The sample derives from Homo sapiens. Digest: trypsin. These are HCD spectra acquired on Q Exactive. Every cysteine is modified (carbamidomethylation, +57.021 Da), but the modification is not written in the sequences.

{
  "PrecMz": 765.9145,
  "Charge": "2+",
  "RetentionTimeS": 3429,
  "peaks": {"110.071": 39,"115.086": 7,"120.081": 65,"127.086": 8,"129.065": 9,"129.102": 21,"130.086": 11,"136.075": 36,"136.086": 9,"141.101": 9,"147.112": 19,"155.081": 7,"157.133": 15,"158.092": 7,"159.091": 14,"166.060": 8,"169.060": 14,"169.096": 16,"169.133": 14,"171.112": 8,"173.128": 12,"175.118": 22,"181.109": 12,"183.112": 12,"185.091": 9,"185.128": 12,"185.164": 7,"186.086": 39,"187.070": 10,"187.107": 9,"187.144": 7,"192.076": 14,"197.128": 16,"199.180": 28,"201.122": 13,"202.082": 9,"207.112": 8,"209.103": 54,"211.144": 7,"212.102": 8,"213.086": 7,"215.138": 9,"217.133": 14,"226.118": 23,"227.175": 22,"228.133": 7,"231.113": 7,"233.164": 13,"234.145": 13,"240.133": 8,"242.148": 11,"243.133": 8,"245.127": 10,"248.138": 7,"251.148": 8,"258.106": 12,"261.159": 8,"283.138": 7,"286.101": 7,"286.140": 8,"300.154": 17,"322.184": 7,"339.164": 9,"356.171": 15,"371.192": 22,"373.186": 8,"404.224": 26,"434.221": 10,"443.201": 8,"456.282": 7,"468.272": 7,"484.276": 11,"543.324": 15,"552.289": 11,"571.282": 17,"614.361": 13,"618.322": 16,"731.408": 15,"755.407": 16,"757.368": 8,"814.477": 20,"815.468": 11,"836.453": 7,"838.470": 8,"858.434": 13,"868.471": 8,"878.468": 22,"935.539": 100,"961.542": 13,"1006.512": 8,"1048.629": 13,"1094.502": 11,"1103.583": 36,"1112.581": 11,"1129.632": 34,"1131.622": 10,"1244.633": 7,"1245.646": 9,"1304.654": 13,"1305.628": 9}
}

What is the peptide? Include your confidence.
LLSNPQFIVDGATR
Assignment confidence: near certain
Lower-ranked matches: n/a

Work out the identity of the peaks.
ion	m/z
y1	175.118
y4	404.224
y6	618.322
y7	731.408
y8	878.468
y10	1103.583
y10^2	552.289
y12	1304.654
b2	227.175
y1-NH3	158.092
a2	199.180
imm. F	120.081

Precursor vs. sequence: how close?
The error is -3.8 ppm, given a calculated m/z of 765.9174.